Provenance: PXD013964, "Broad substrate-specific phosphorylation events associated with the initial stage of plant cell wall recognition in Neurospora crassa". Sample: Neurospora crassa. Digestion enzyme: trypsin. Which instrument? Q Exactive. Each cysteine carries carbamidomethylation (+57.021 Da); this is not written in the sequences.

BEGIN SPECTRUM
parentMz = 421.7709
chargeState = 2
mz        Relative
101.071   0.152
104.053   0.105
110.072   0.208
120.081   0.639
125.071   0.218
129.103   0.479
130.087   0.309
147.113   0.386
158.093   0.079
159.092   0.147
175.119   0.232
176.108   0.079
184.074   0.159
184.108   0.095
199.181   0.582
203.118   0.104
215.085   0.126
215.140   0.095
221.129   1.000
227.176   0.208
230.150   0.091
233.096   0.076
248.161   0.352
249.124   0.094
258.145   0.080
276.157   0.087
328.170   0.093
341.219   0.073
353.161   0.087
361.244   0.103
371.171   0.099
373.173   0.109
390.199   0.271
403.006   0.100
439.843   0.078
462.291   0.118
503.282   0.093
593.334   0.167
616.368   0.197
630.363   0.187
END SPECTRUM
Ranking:
#1 LILINEK (prob. 99%)
Molecular formula: C39H71N9O11 | Monoisotopic mass: 841.5273 Da | Matched intensity: 36% | Bond coverage: 5 of 6 | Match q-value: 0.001 | Taxon: Neurospora crassa
Fragment annotation: 129.103 is y1-H2O | 130.087 is y1-NH3 | 147.113 is y1 | 199.181 is a2 | 227.176 is b2 | 258.145 is y2-H2O | 276.157 is y2 | 341.219 is int LIN | 373.173 is y3-NH3 | 390.199 is y3 | 503.282 is y4 | 616.368 is y5